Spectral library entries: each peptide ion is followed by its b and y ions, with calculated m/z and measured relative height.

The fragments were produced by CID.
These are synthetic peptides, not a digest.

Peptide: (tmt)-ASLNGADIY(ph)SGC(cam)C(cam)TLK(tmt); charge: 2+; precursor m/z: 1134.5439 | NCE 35
376.276 22 y(1)
388.239 7 b(2)
489.360 9 y(2)
501.323 12 b(3)
590.407 8 y(3)
615.366 20 b(4)
672.388 12 b(5)
743.425 20 b(6)
750.438 10 y(4)
798.854 2 y(11)++
827.364 2 y(12)++
858.452 100 b(7)
910.469 6 y(5)
940.928 1 y(14)++
967.490 17 y(6)
971.536 28 b(8)
1054.522 32 y(7)
1214.566 11 b(9)
1297.552 24 y(8)
1301.598 4 b(10)
1358.619 5 b(11)
1410.636 48 y(9)
1518.650 4 b(12)
1525.663 16 y(10)
1596.700 4 y(11)
1653.722 12 y(12)
1678.680 2 b(13)
1767.764 8 y(13)
1779.728 1 b(14)
1880.849 3 y(14)
1892.812 4 b(15)
1967.880 5 y(15)

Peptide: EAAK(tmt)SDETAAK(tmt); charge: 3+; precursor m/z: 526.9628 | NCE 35
201.087 1 b(2)
259.679 3 y(3)++
310.202 6 y(4)++
358.711 2 b(5)++
374.724 3 y(5)++
376.276 52 y(1)
416.224 3 b(6)++
432.237 4 y(6)++
447.313 100 y(2)
475.753 6 y(7)++
480.745 20 b(7)++
518.350 75 y(3)
531.269 1 b(8)++
566.788 58 b(9)++
602.306 25 b(10)++
619.398 25 y(4)
629.382 6 b(4)
654.382 5 y(8)++
689.901 5 y(9)++
716.414 3 b(5)
748.440 7 y(5)
831.441 3 b(6)
863.467 2 y(6)
950.499 1 y(7)
960.484 1 b(7)

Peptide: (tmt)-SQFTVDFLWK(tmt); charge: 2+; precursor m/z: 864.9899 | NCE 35
317.202 6 b(1)
376.276 40 y(1)
445.261 12 b(2)
562.355 34 y(2)
569.329 2 y(7)++
592.329 14 b(3)
642.863 1 y(8)++
675.439 19 y(3)
693.377 22 b(4)
706.892 4 y(9)++
792.445 20 b(5)
822.508 100 y(4)
907.472 87 b(6)
937.534 24 y(5)
1036.603 14 y(6)
1054.541 20 b(7)
1137.651 17 y(7)
1167.625 25 b(8)
1284.719 11 y(8)
1353.704 16 b(9)
1412.778 4 y(9)

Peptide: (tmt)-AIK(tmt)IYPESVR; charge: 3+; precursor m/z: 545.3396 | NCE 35
175.119 10 y(1)
274.187 2 y(2)
301.207 6 b(1)
361.219 33 y(3)
386.278 22 b(3)++
414.291 5 b(2)
442.820 36 b(4)++
490.262 2 y(4)
524.352 85 b(5)++
572.878 3 b(6)++
587.315 20 y(5)
610.864 7 y(8)++
637.400 100 b(7)++
667.406 16 y(9)++
680.916 33 b(8)++
730.450 18 b(9)++
750.378 8 y(6)
863.462 5 y(7)
884.633 1 b(4)
1047.697 3 b(5)

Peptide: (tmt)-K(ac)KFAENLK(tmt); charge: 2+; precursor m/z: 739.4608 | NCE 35
376.276 58 y(1)
400.276 3 b(1)
402.245 1 y(5)++
475.779 4 y(6)++
489.360 6 y(2)
528.371 2 b(2)
551.827 1 b(7)++
603.403 100 y(3)
675.439 74 b(3)
732.445 4 y(4)
746.476 2 b(4)
803.482 76 y(5)
875.519 63 b(5)
950.551 10 y(6)
989.562 8 b(6)
1078.646 2 y(7)
1102.646 51 b(7)

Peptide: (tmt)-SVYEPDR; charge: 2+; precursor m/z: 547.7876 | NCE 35
175.119 26 y(1)
290.146 1 y(2)
317.202 6 b(1)
387.199 60 y(3)
416.271 9 b(2)
516.241 83 y(4)
579.334 12 b(3)
679.305 7 y(5)
708.377 100 b(4)
778.373 5 y(6)
805.429 1 b(5)
920.456 56 b(6)

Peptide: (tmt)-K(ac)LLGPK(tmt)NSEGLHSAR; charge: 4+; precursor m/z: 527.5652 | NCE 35
175.119 8 y(1)
200.642 3 b(1)++
214.122 1 y(6)+++
235.627 35 y(4)++
246.156 4 y(2)
257.184 5 b(2)++
286.147 3 y(8)+++
292.169 4 y(5)++
313.726 19 b(3)++
320.680 48 y(6)++
324.162 5 y(9)+++
333.188 43 y(3)
342.236 14 b(4)++
379.930 5 b(6)+++
385.201 4 y(7)++
390.763 3 b(5)++
400.276 28 b(1)
417.944 3 b(7)+++
428.717 15 y(8)++
443.247 4 y(10)+++
446.955 40 b(8)+++
470.247 85 y(4)
475.598 32 y(11)+++
485.739 21 y(9)++
489.969 17 b(9)+++
494.606 19 y(12)+++
508.977 23 b(10)+++
513.360 100 b(2)
532.300 3 y(13)+++
546.671 12 b(11)+++
569.392 60 b(6)++
569.995 17 y(14)+++
583.331 23 y(5)
592.357 28 b(12)+++
621.368 19 b(13)+++
626.444 84 b(3)
640.353 63 y(6)
645.047 12 b(14)+++
664.368 13 y(10)++
669.929 21 b(8)++
683.465 31 b(4)
712.894 39 y(11)++
734.450 91 b(9)++
741.405 37 y(12)++
762.961 98 b(10)++
769.395 14 y(7)
780.518 2 b(5)
797.947 6 y(13)++
819.503 74 b(11)++
854.489 4 y(14)++
856.427 8 y(8)
970.470 3 y(9)

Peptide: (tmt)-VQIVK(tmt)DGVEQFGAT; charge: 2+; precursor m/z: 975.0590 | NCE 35
329.239 7 b(1)
395.193 2 y(4)
457.297 10 b(2)
523.251 2 y(5)
570.381 11 b(3)
599.882 7 b(7)++
649.416 10 b(8)++
652.294 7 y(6)
669.450 9 b(4)
690.372 2 y(11)++
713.937 34 b(9)++
746.914 2 y(12)++
751.362 4 y(7)
777.966 72 b(10)++
808.384 9 y(8)
810.943 5 y(13)++
851.501 63 b(11)++
880.011 52 b(12)++
915.530 100 b(13)++
923.411 3 y(9)
1026.708 9 b(5)
1141.734 39 b(6)
1198.756 3 b(7)
1280.668 11 y(10)
1297.824 8 b(8)
1379.737 9 y(11)
1426.867 9 b(9)
1492.821 4 y(12)
1554.926 1 b(10)
1620.879 3 y(13)
1701.994 1 b(11)

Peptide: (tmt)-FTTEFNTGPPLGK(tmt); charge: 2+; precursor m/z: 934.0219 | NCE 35
376.276 12 y(1)
377.239 17 b(1)
433.297 31 y(2)
478.286 11 b(2)
546.381 6 y(3)
579.334 12 b(3)
580.337 3 y(9)++
643.434 21 y(4)
644.859 6 y(10)++
708.377 55 b(4)
740.487 100 y(5)
797.508 75 y(6)
855.445 40 b(5)
898.556 41 y(7)
969.488 43 b(6)
1012.599 33 y(8)
1070.536 35 b(7)
1127.557 57 b(8)
1159.667 40 y(9)
1224.610 6 b(9)
1288.710 12 y(10)
1321.663 1 b(10)
1389.758 14 y(11)
1434.747 14 b(11)
1490.805 17 y(12)
1491.768 16 b(12)

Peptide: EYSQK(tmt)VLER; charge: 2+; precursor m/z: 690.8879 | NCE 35
304.162 2 y(2)
417.246 4 y(3)
433.234 3 b(5)++
437.290 4 y(5)++
482.769 1 b(6)++
501.319 5 y(6)++
516.314 7 y(4)
539.311 2 b(7)++
544.835 16 y(7)++
603.832 4 b(8)++
626.367 100 y(8)++
865.462 10 b(5)
873.572 4 y(5)
964.530 12 b(6)
1001.630 1 y(6)
1077.614 12 b(7)
1088.662 5 y(7)
1206.657 38 b(8)

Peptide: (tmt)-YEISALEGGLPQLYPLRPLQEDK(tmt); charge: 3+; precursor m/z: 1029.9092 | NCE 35
376.276 31 y(1)
393.234 8 b(1)
491.303 6 y(2)
522.276 28 b(2)
557.825 2 y(7)++
620.345 4 y(3)
635.360 16 b(3)
662.893 16 y(9)++
722.392 14 b(4)
744.425 12 y(10)++
748.404 3 y(4)
793.429 22 b(5)
800.967 5 y(11)++
864.996 3 y(12)++
906.513 22 b(6)
913.522 68 y(13)++
958.541 15 y(6)
970.064 7 y(14)++
998.575 24 y(15)++
1035.556 13 b(7)
1065.594 12 b(17)++
1091.607 28 y(17)++
1092.578 12 b(8)
1114.642 3 y(7)
1148.149 23 y(18)++
1149.599 26 b(9)
1170.662 4 b(19)++
1183.668 20 y(19)++
1227.726 42 y(8)
1234.691 8 b(20)++
1262.683 33 b(10)
1283.726 34 y(21)++
1299.213 10 b(21)++
1324.779 12 y(9)
1348.247 13 y(22)++
1356.726 100 b(22)++
1487.794 9 b(12)
1600.878 5 b(13)
1763.942 5 b(14)
1826.037 5 y(13)
1974.078 1 b(16)

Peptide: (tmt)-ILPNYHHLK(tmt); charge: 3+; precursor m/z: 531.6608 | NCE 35
188.642 2 y(1)++
313.713 57 y(3)++
343.254 6 b(1)
376.276 63 y(1)
382.242 16 y(4)++
456.338 15 b(2)
463.774 4 y(5)++
484.282 37 b(6)++
489.360 100 y(2)
520.796 5 y(6)++
553.391 50 b(3)
569.322 14 y(7)++
609.353 29 b(8)++
625.864 11 y(8)++
626.419 83 y(3)
667.434 24 b(4)
763.478 4 y(4)
830.497 53 b(5)
967.556 27 b(6)

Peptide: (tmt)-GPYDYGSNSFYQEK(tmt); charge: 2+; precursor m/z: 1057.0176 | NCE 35
376.276 13 y(1)
505.318 7 y(2)
547.308 6 b(3)
616.311 3 y(8)++
633.377 8 y(3)
662.335 100 b(4)
796.440 16 y(4)
825.398 10 b(5)
882.419 6 b(6)
913.925 3 y(13)++
943.509 9 y(5)
969.452 6 b(7)
1030.541 13 y(6)
1083.495 7 b(8)
1144.584 6 y(7)
1170.526 5 b(9)
1231.616 6 y(8)
1288.637 17 y(9)
1317.595 8 b(10)
1451.700 75 y(10)
1480.658 8 b(11)
1566.727 5 y(11)
1608.717 6 b(12)
1737.759 9 b(13)
1826.844 5 y(13)

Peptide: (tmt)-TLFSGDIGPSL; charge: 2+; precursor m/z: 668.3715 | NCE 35
219.134 2 y(2)
316.187 24 y(3)
373.208 48 y(4)
444.302 5 b(2)
486.292 17 y(5)
591.370 13 b(3)
601.319 13 y(6)
658.341 25 y(7)
678.402 5 b(4)
735.424 3 b(5)
745.373 6 y(8)
850.451 24 b(6)
892.441 3 y(9)
963.535 100 b(7)
1020.556 51 b(8)